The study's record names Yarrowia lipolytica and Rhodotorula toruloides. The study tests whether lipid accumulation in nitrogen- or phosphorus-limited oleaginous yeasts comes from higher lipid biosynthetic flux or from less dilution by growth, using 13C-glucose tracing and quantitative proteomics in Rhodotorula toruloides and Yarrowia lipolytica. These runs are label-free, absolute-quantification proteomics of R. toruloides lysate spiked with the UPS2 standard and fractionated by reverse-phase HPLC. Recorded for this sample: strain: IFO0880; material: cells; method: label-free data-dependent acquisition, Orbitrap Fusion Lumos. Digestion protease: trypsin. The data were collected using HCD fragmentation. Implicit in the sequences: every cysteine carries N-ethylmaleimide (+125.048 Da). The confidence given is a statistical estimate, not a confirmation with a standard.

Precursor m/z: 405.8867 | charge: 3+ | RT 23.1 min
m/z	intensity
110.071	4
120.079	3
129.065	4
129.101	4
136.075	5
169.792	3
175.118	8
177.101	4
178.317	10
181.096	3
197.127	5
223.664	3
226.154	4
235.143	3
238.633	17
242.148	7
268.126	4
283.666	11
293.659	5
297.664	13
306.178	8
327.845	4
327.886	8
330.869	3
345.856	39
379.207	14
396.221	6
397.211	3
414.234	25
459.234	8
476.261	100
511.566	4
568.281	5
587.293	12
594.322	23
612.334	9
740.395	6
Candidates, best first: {"KPSTPTQPGFR": "99%"}
Formula: C54H86N16O16; Theoretical neutral mass: 1214.6408 Da; Bonds covered: 6 of 10; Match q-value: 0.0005; Neutral mass: 1214.638 Da; Residues the ladder does not order: K1-P2, S3-T4, P5-T6, G9-F10
Peaks accounted for:
120.079 → F immonium
175.118 → y1
226.154 → b2
238.633 → y4^2
297.664 → b6-H2O^2
379.207 → y3
396.221 → b4-H2O
397.211 → b4-NH3
414.234 → b4
459.234 → y4-NH3
476.261 → y4
587.293 → y5-NH3
594.322 → b6-H2O
612.334 → b6
740.395 → b7